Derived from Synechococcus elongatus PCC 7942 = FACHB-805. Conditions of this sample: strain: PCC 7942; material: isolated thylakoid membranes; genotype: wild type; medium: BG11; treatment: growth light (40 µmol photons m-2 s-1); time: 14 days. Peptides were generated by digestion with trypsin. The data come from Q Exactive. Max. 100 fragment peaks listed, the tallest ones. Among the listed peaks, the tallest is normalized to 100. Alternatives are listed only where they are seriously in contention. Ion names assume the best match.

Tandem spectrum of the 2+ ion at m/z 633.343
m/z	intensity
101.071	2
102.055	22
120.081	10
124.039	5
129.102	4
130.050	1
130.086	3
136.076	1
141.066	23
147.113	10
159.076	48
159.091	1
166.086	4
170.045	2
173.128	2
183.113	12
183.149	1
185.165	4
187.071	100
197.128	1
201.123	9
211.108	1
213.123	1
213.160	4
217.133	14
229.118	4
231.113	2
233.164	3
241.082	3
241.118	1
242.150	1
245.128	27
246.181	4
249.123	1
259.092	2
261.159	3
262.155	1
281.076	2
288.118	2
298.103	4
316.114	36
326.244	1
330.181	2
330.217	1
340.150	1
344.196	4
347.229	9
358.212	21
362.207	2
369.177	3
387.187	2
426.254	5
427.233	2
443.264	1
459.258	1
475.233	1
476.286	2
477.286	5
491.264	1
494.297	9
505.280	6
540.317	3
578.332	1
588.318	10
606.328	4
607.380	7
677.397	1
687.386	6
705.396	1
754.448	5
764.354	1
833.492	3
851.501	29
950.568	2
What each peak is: [(102.06, "E immonium"), (120.08, "F immonium"), (129.10, "y1-H2O"), (130.09, "y1-NH3"), (147.11, "y1"), (159.08, "a2"), (173.13, "internal TV-CO"), (183.11, "internal TV-H2O"), (187.07, "b2"), (197.13, "internal VP"), (201.12, "internal TV"), (211.11, "internal EV-H2O"), (217.13, "internal PF-CO"), (229.12, "internal EV"), (231.11, "internal FT-H2O"), (233.16, "internal FL-CO"), (241.08, "internal EE-H2O"), (245.13, "internal PF"), (246.18, "y2"), (249.12, "internal FT"), (259.09, "internal EE"), (261.16, "internal FL"), (288.12, "a3"), (298.10, "b3-H2O"), (316.11, "b3"), (344.20, "internal VPF"), (347.23, "y3"), (358.21, "internal PFL"), (362.21, "internal LFT"), (426.25, "y7++"), (476.29, "y4-H2O"), (494.30, "y4"), (505.28, "internal PFLF"), (606.33, "internal PFLFT"), (607.38, "y5"), (705.40, "internal PFLFTV"), (754.45, "y6"), (833.49, "y7-H2O"), (851.50, "y7"), (950.57, "y8")]
First choice: GEEVPFLFTVK
Estimated confidence: 99%
Molecular formula: C61H92N12O17 | Explained intensity: 81% | Cleavages seen: 9 of 10 | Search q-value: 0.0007 | Protein match: Photosystem II extrinsic protein O (psbO, P11472) | Protein positions: 141-151 | Precursor neutral mass: 1264.671 Da | Termini: one end was not made by the enzyme